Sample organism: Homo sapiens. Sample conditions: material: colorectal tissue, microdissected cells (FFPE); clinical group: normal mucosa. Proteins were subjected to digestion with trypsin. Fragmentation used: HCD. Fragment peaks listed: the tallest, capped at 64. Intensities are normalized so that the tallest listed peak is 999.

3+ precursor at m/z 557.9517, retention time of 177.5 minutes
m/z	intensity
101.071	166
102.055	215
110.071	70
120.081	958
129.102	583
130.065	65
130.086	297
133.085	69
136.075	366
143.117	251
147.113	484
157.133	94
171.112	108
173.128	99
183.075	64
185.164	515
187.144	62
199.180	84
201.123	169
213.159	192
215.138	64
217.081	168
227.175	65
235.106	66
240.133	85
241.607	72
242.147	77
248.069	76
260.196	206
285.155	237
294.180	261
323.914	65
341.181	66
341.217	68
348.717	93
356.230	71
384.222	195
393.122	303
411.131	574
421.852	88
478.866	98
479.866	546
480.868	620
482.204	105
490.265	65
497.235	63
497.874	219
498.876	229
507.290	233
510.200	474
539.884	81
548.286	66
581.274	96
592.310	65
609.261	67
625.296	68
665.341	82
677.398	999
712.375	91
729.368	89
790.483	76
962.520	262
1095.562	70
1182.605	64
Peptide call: C[Carbamidomethyl]SYVVTN[Deamidated]GLGINVFK - 99%
Mods: carbamidomethylation on C1 and deamidation on N7; Formula: C75H118N18O23S; Theoretical neutral mass: 1670.8338 Da; Mass error: -0.3 ppm; Bond coverage: 10 of 14; Species: Homo sapiens
Peak annotations:
ion	m/z
y1 +K	147.113
y2 +F	294.180
y4 +NV	507.290
y6 +GI	677.398
y7 +L	790.483
y9 +N[Deamidated]G	962.520
b2 +C[Carbamidomethyl]S	248.069
b3 +Y	411.131
b4 +V	510.200
b5 +V	609.261
y1-H2O	129.102
y1-NH3	130.086
y4-NH3	490.265
b3-H2O	393.122
a4	482.204
a5	581.274
internal-GL-CO	143.117
internal-GL	171.112
internal-VT-CO	173.128
internal-VT	201.123
internal-TN[Deamidated]	217.081
internal-GIN	285.155
internal-GLGI	341.217
internal-GINV	384.222
imm. F	120.081
imm. Y	136.075